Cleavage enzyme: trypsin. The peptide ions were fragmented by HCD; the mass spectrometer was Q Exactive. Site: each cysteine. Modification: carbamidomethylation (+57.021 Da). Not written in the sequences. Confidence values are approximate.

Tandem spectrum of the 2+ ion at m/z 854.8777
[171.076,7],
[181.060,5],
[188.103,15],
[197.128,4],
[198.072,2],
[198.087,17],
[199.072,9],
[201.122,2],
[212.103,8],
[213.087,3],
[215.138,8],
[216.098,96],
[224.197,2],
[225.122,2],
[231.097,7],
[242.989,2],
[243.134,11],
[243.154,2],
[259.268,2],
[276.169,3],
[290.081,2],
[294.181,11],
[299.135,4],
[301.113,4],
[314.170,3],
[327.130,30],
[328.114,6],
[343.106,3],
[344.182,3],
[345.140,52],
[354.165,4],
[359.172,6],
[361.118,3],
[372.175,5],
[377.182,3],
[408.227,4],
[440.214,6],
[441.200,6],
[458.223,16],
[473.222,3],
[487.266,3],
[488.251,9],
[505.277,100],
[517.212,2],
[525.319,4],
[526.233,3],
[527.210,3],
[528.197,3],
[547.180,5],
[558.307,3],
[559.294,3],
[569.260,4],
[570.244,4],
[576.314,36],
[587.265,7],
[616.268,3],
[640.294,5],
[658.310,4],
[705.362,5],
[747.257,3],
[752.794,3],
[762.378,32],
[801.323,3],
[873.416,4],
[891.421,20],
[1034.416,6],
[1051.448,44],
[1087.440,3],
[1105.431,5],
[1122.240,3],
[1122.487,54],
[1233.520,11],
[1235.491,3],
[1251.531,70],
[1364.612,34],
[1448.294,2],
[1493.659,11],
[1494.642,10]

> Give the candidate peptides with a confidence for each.
NTEIEACEGEAPNFK
How sure: secure
Could also be: none

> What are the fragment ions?
294.181 is y2, 408.227 is y3, 505.277 is y4, 576.314 is y5, 705.362 is y6, 762.378 is y7, 891.421 is y8, 1051.448 is y9, 526.233 is y9++, 1122.487 is y10, 1251.531 is y11, 1364.612 is y12, 1493.659 is y13, 216.098 is b2, 345.140 is b3, 458.223 is b4, 587.265 is b5, 658.310 is b6, 276.169 is y2-H2O, 487.266 is y4-H2O, 488.251 is y4-NH3, 873.416 is y8-H2O, 1034.416 is y9-NH3, 1233.520 is y11-H2O, 198.087 is b2-H2O, 199.072 is b2-NH3, 327.130 is b3-H2O, 328.114 is b3-NH3, 440.214 is b4-H2O, 441.200 is b4-NH3, 569.260 is b5-H2O, 570.244 is b5-NH3, 640.294 is b6-H2O, 188.103 is a2, 212.103 is int PN, 213.087 is int TE-H2O, 215.138 is int EI-CO, 225.122 is int EI-H2O, 231.097 is int TE, 243.134 is int EI, 290.081 is int CE, 314.170 is int IEA, 343.106 is int EAC-H2O, 344.182 is int TEI, 354.165 is int EIE-H2O, 359.172 is int PNF, 361.118 is int EAC, 372.175 is int EIE, 473.222 is int TEIE

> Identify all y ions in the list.
y2, y3, y4, y5, y6, y7, y8, y9, y10, y11, y12 and y13.

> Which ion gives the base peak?
You are looking at y4 at m/z 505.277, which corresponds to the last 4 residues (PNFK), charge 1+.

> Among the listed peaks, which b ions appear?
b2, b3, b4, b5 and b6.

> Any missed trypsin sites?
No, none.